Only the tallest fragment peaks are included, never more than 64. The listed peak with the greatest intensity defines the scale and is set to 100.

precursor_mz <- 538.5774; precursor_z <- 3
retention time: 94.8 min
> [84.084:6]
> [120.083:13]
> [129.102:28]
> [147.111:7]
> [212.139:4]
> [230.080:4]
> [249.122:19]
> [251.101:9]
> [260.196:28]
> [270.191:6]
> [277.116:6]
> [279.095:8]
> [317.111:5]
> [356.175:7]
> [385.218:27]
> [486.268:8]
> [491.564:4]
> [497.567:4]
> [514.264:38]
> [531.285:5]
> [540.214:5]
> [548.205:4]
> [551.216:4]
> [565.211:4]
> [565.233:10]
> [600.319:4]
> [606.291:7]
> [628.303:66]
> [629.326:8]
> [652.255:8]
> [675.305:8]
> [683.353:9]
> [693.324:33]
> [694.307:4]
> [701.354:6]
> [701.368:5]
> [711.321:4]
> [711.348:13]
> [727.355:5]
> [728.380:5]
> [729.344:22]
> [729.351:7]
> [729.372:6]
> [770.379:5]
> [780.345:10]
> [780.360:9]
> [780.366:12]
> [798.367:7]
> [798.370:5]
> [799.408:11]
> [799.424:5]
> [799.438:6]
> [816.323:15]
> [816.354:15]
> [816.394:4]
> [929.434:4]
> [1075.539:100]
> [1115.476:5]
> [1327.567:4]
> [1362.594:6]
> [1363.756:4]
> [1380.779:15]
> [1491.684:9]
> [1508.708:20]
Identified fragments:
147.111,y1
711.321,y5
798.367,y6
270.191,b2
385.218,b3
514.264,b4
628.303,b5
729.351,b6
816.394,b7
129.102,y1-H2O
693.324,y5-H2O
694.307,y5-NH3
780.345,y6-H2O
249.122,b4-NH3++
711.348,b6-H2O
356.175,b6-H2O++
798.370,b7-H2O
1115.476,b10-NH3
486.268,a4
701.354,a6
317.111,int SDN
565.211,int DNFM[+57.0215]
120.083,F immonium
First choice: RLDENTSSDNFM[+57.0215]K
Probability correct: 0.60
Competing matches: RLDENTSSD[+57.0215]NFMK [0.15]
The fragments leave the site open.
Measured neutral mass: 1612.710 Da

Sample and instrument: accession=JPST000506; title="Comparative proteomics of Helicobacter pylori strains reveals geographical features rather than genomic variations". Sample conditions: organism: Helicobacter pylori. Peptides were produced with trypsin as the protease.